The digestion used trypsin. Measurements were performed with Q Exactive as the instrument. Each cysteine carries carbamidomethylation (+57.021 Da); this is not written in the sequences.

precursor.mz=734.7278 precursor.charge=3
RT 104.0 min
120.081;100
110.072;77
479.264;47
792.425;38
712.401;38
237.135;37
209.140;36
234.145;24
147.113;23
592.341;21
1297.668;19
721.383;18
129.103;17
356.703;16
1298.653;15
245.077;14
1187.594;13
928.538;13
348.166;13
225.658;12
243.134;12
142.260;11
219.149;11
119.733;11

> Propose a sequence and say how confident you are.
HVEIIEAIDEELVHEIVSK
Certainty: firm, 99%
Could also be: nothing close

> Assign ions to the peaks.
110.07 = imm(H) | 129.10 = y_1-H2O | 147.11 = y_1 | 209.14 = a_2 | 234.15 = y_2 | 237.14 = b_2 | 243.13 = internal EI | 245.08 = internal DE | 348.17 = b_3-H2O | 356.70 = y_6++ | 479.26 = b_4 | 592.34 = b_5 | 712.40 = y_6 | 721.38 = b_6 | 792.43 = b_7 | 1297.67 = y_11

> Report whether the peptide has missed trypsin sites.
None were missed.

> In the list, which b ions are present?
b2, b4, b5, b6 and b7.

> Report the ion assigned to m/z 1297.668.
m/z 1297.668 is identified as y_11, representing the last 11 residues (DEELVHEIVSK), charge 1+.

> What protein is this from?
Alpha-1,4 glucan phosphorylase (PHO1a, A0A3Q7G8G0), residues 448 to 466.